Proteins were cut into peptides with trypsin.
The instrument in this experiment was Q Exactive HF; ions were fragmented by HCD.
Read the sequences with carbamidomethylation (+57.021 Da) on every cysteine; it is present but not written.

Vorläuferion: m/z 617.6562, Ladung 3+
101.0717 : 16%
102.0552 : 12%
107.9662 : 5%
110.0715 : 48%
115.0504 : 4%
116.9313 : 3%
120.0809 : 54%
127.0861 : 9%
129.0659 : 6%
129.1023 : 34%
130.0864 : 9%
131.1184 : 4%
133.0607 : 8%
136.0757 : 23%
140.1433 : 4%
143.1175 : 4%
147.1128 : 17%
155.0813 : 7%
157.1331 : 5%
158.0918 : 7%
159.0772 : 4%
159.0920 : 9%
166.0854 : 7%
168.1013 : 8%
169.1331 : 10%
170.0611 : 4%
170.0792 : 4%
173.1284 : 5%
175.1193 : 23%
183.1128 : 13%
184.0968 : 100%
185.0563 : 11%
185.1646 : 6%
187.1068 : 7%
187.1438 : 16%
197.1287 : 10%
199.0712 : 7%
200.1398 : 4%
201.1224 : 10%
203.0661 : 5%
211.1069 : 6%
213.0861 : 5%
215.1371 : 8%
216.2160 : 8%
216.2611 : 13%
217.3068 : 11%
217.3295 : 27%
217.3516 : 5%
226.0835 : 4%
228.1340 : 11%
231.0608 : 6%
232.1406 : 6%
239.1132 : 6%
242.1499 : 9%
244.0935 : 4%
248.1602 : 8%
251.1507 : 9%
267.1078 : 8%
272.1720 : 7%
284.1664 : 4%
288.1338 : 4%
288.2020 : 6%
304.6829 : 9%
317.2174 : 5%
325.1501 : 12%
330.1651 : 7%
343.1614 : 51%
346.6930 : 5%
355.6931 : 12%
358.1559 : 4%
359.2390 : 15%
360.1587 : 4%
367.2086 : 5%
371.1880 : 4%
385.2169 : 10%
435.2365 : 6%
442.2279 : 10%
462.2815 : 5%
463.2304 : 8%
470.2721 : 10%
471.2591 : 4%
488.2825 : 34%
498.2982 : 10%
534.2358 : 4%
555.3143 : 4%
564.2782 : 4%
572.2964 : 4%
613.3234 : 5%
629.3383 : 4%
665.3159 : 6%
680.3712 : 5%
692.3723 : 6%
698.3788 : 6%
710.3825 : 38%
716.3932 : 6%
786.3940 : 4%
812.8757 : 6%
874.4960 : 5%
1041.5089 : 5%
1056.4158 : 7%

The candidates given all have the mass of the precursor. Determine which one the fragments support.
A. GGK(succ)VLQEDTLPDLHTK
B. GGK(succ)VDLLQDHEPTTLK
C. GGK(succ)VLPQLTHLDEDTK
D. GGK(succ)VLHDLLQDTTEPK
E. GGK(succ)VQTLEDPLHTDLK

A; GGK(succ)VLQEDTLPDLHTK. For the b and y ions, the match counts are 11 for A, 4 for B, 7 for C, 8 for D and 5 for E.

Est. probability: 0.99
Labelled peaks: 343.1614 is b3 | 110.0715 is imm. H | 710.3825 is y6 | 129.1023 is y1-H2O | 147.1128 is y1 | 101.0717 is imm. Q | 102.0552 is imm. E | 355.6931 is y6 2+ | 325.1501 is b3-H2O | 498.2982 is y4 | 385.2169 is y3 | 442.2279 is b4 | 130.0864 is y1-NH3 | 463.2304 is PDLH internal | 248.1602 is y2 | 330.1651 is DTL internal | 692.3723 is y6-H2O | 367.2086 is y3-H2O | 346.6930 is y6-H2O 2+ | 613.3234 is y5 | 555.3143 is b5 | 564.2782 is PDLHT internal | 115.0504 is b2